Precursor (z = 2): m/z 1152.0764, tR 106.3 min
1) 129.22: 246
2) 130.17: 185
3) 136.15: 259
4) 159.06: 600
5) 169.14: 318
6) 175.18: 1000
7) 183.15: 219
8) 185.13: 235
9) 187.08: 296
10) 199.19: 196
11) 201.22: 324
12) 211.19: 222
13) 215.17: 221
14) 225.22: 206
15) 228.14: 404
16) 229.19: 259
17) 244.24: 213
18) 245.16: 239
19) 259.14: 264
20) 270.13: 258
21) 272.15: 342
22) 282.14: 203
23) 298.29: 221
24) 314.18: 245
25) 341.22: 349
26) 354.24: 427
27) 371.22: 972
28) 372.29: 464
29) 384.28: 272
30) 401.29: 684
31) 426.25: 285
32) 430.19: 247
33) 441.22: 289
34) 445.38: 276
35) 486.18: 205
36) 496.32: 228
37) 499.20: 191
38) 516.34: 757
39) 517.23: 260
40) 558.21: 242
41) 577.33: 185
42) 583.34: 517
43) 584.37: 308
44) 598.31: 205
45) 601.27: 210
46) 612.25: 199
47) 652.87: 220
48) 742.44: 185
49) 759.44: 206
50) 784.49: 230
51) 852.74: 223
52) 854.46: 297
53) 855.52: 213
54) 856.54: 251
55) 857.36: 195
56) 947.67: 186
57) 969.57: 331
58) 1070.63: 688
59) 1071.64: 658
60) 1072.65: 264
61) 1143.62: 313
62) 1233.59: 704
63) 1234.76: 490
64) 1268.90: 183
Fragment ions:
- 175.18: y1
- 401.29: y3
- 516.34: y4
- 1233.59: y9
- 228.14: b2
- 341.22: b3
- 856.54: b7
- 1070.63: b9
- 270.13: y2-H2O
- 384.28: y3-NH3
- 499.20: y4-NH3
- 211.19: b2-NH3
- 159.06: immonium W
- 517.23: y4 M+1
- 1234.76: y9 M+1
ID: LNLPFRDVDWTEWDDLLR
ID confidence: 90%
Close rivals: none
Modified residues: none
Chemical formula: C106H155N27O31
Precursor mass error: +0.0 ppm
Intensity explained: 34%
Protein's organism: Mycolicibacterium smegmatis

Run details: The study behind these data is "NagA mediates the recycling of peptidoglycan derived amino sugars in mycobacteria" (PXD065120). The biological source of the sample is Mycolicibacterium smegmatis. Proteins were digested with trypsin. Tandem mass spectra were obtained on Orbitrap Fusion. Fragments were measured at unit resolution, so match them within 0.5 m/z.